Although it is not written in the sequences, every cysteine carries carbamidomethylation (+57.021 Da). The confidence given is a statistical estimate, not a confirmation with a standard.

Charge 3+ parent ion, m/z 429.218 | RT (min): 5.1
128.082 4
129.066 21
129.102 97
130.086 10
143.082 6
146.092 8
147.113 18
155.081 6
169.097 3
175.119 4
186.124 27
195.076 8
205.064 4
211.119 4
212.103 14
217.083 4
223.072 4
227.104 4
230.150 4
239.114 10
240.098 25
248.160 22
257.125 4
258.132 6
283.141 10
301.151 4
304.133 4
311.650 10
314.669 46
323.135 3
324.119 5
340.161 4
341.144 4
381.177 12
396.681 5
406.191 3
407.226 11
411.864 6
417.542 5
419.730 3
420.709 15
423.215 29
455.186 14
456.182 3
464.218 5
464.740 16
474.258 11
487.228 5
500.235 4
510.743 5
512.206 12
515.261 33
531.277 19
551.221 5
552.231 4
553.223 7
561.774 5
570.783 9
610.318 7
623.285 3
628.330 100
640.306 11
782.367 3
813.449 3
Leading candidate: QQTDGKPGPETK (99%)
PTMs: none
Chemical formula: C53H88N16O21
Calculated mass: 1284.6310 Da
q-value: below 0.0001
Neutral mass: 1284.632 Da
Order not shown by the fragments: G5-K6, P9-E10
Interpreted peaks:
129.102 → y1-H2O
130.086 → y1-NH3
147.113 → y1
155.081 → int. PG
186.124 → int. GK
217.083 → int. TD
227.104 → int. PE
230.150 → y2-H2O
239.114 → b2-H2O
240.098 → b2-NH3
248.160 → y2
257.125 → b2
301.151 → int. DGK
314.669 → y6++
340.161 → b3-H2O
341.144 → b3-NH3
381.177 → int. PGPE
407.226 → y8++
423.215 → prec-H2O+++
455.186 → b4-H2O
464.740 → y9++
474.258 → y4
510.743 → b10-H2O++
512.206 → b5-H2O
515.261 → y10++
531.277 → y5
570.783 → y11-NH3++
610.318 → y6-H2O
628.330 → y6
640.306 → b6-H2O
813.449 → y8

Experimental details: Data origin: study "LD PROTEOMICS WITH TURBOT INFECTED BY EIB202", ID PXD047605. The sample was obtained from Scophthalmus maximus. Sample conditions: material: liver lipid droplets; time: 48 hours post-injection; treatment: PBS injection (control). Proteolysis: trypsin. Peptides were fragmented with HCD and the spectra were recorded on Q Exactive HF.